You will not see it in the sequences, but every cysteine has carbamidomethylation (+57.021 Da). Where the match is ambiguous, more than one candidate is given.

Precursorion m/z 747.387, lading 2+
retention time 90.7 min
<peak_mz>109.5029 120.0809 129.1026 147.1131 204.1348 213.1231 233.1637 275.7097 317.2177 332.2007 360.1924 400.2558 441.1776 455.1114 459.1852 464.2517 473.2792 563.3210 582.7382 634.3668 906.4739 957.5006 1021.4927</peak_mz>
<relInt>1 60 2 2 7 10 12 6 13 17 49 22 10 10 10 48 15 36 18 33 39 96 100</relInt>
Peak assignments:
| m/z | ion |
|---|---|
| 147.1131 | y1 |
| 204.1348 | y2 |
| 317.2177 | y3 |
| 464.2517 | y4 |
| 563.3210 | y5 |
| 634.3668 | y6 |
| 906.4739 | y9 |
| 1021.4927 | y10 |
| 213.1231 | b2 |
| 360.1924 | b3 |
| 473.2792 | b4 |
| 129.1026 | y1-H2O |
| 400.2558 | y4-CH4SO |
| 957.5006 | y10-CH4SO |
| 332.2007 | a3 |
| 120.0809 | imm(F) |
Best match: [Formyl]-IAFLDGNTAVM[Oxidation]LGK
Match probability: 90%
Calculated mass: 1492.7596 Da
Explained intensity: 89%
Backbone bonds with an ion: 10 of 13
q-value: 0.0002

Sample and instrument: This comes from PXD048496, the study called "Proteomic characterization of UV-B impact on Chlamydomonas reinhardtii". The analysed material came from Chlamydomonas reinhardtii. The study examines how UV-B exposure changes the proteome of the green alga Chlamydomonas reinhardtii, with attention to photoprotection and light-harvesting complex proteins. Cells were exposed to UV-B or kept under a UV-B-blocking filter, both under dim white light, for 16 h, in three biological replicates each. Protease used: trypsin. Instrument: Q Exactive HF.